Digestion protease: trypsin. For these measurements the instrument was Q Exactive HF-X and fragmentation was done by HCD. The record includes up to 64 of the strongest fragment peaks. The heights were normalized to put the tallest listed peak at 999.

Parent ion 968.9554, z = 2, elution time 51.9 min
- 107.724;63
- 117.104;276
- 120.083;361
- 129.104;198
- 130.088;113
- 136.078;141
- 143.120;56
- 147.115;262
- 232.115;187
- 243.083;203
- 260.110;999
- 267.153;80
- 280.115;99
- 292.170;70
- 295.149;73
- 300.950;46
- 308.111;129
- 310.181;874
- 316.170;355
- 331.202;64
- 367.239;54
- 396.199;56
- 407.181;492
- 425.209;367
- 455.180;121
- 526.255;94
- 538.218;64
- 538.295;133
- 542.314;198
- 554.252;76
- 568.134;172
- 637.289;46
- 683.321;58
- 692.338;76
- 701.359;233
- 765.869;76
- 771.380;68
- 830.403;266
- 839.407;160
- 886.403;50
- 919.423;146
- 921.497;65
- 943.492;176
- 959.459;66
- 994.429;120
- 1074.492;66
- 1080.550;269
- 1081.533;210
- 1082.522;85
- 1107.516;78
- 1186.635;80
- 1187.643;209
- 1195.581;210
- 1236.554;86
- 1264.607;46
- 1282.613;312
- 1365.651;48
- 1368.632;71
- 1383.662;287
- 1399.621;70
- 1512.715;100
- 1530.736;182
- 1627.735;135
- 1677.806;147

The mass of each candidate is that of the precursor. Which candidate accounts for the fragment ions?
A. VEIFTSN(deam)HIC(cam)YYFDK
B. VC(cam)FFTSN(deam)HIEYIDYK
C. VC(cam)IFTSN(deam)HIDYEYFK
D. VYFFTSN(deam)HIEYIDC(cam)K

B, VC(cam)FFTSN(deam)HIEYIDYK.

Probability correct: 0.98
Labelled peaks:
147.115,y1+
310.181,y2+
425.209,y3+
538.295,y4+
701.359,y5+
830.403,y6+
943.492,y7+
1080.550,y8+
1195.581,y9+
1282.613,y10+
1383.662,y11+
692.338,y11++
1530.736,y12+
765.869,y12++
1677.806,y13+
839.407,y13++
919.423,y14++
260.110,b2+
407.181,b3+
554.252,b4+
994.429,b8+
1107.516,b9+
1236.554,b10+
1399.621,b11+
1627.735,b13+
129.104,y1-H2O+
130.088,y1-NH3+
292.170,y2-H2O+
1264.607,y10-H2O+
1365.651,y11-H2O+
1512.715,y12-H2O+
637.289,b5-H2O+
232.115,a2+
526.255,a4+
267.153,internal FF-CO
280.115,internal C(cam)F-CO
295.149,internal FF
308.111,internal C(cam)F
396.199,internal FFT
455.180,internal C(cam)FF
120.083,Imm-F
136.078,Imm-Y